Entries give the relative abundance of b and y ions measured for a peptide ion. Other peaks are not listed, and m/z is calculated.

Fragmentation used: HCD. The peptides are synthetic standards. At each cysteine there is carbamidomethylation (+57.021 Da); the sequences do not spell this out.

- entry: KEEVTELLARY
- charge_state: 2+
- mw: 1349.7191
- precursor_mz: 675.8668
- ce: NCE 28
MZ	rel. int.	label
182.0812	105	y1
258.1448	301	b2
338.1823	119	y2
387.1874	309	b3
409.2194	327	y3
415.2187	7	b7^2
471.7608	6	b8^2
486.2558	321	b4
507.2793	5	b9^2
522.3035	307	y4
585.3299	466	b10^2
587.3035	98	b5
611.8193	13	y10^2
635.3875	417	y5
716.3461	114	b6
764.4301	362	y6
829.4302	96	b7
865.4778	999	y7
942.5142	75	b8
964.5462	450	y8
1013.5513	29	b9
1093.5887	790	y9
1222.6313	514	y10
//

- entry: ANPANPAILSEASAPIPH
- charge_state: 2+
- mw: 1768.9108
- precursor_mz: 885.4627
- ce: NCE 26
MZ	rel. int.	label
156.0768	209	y1
186.0873	145	b2
253.1295	633	y2
283.1401	781	b3
354.1772	242	b4
463.2664	154	y4
468.2201	283	b5
534.3035	65	y5
621.3355	85	y6
636.3100	28	b7
651.8563	74	y13^2
692.3726	100	y7
708.8777	43	y14^2
749.3940	129	b8
792.9227	666	y16^2
821.4152	77	y8
862.4781	54	b9
908.4472	306	y9
1021.5313	351	y10
1134.6154	115	y11
1205.6525	50	y12
1302.7052	999	y13
1416.7482	205	y14
1517.7958	37	b16
//

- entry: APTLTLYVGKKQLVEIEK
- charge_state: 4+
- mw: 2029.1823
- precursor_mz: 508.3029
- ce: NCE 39
MZ	rel. int.	label
147.1128	999	y1
169.0972	227	b2
270.1448	46	b3
276.1554	191	y2
389.2395	116	y3
493.7977	84	y8^2
518.2820	162	y4
586.3559	224	y10^2
586.8555	187	b11^2
617.3505	133	y5
635.8901	231	y11^2
717.4218	225	y12^2
730.4345	95	y6
824.4876	114	y14^2
858.4931	76	y7
859.4924	77	b8
986.5881	125	y8
1172.7037	56	b11
//

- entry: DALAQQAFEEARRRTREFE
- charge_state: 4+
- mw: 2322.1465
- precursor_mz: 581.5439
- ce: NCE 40
MZ	rel. int.	label
148.0604	165	y1
187.0713	671	b2
295.1288	23	y2
300.1554	272	b3
371.1925	48	b4
407.5584	34	y9^3
419.2143	31	y6^2
450.5726	25	y10^3
497.2649	27	y7^2
542.6096	40	y12^3
548.2852	21	b14^3
566.2886	172	y13^3
608.9749	204	y14^3
610.8340	102	y9^2
651.6610	312	y15^3
675.3401	999	y16^3
675.3553	999	y10^2
698.3468	87	b7
713.0347	341	y17^3
739.8766	31	y11^2
813.4108	60	y12^2
837.4213	35	y6
848.9293	141	y13^2
912.9586	103	y14^2
1012.5065	33	y16^2
//

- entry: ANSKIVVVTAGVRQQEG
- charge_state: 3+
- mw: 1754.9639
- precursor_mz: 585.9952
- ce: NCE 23
MZ	rel. int.	label
205.0819	74	y2
273.1194	84	b3
333.1405	49	y3
356.7213	84	b7^2
387.1987	66	y7^2
406.2554	192	b8^2
422.7172	222	y8^2
456.7793	332	b9^2
473.2411	229	y9^2
514.2984	48	b5
520.8086	253	b11^2
522.7753	58	y10^2
613.3668	161	b6
617.3002	268	y5
648.3933	204	b13^2
712.4226	945	b14^2
712.4352	945	b7
716.3686	248	y6
773.3900	999	y7
776.4519	731	b15^2
811.5036	413	b8
844.4272	402	y8
912.5513	104	b9
945.4749	351	y9
1040.6099	107	b11
//

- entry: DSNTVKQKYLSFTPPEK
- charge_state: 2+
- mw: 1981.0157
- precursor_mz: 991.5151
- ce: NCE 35
MZ	rel. int.	label
147.1128	31	y1
203.0663	17	b2
276.1554	25	y2
317.1092	32	b3
373.2082	235	y3
418.1569	192	b4
470.2609	999	y4
517.2253	41	b5
571.3086	84	y5
645.3203	8	b6
718.3770	18	y6
733.4061	29	y12^2
773.3788	78	b7
782.9403	17	y13^2
805.4091	59	y7
805.4147	59	b14^2
833.4642	16	y14^2
901.4738	27	b8
918.4931	37	y8
934.0016	32	y16^2
1064.5371	22	b9
1081.5564	46	y9
1177.6212	19	b10
1209.6514	40	y10
1337.7100	33	y11
1411.7216	12	b12
1465.8049	28	y12
1512.7693	24	b13
//

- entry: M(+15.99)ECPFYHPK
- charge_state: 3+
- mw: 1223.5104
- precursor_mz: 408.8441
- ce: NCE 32
MZ	rel. int.	label
147.1128	243	y1
191.1159	50	y3^2
244.1656	999	y2
272.6476	46	y4^2
277.0853	96	b2
346.1818	49	y5^2
381.2245	216	y3
394.7081	309	y6^2
437.1159	286	b3
474.7234	31	y7^2
534.1687	13	b4
544.2878	325	y4
681.2371	12	b5
691.3562	251	y5
788.4090	157	y6
844.3004	11	b6
//

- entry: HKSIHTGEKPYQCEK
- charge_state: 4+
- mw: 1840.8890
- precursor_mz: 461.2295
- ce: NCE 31
MZ	rel. int.	label
147.1128	354	y1
266.1612	201	b2
302.1717	999	b5^2
352.6956	139	b6^2
353.1932	129	b3
364.1576	194	y5^2
412.6840	466	y6^2
436.1860	222	y3
445.7276	216	b8^2
459.5470	288	y11^3
466.2773	284	b4
509.7751	148	b9^2
526.2523	244	y13^3
564.2446	128	y4
565.9351	250	b14^3
568.9506	263	y14^3
569.7635	313	y9^2
620.2874	847	y10^2
727.3079	302	y5
824.3607	779	y6
//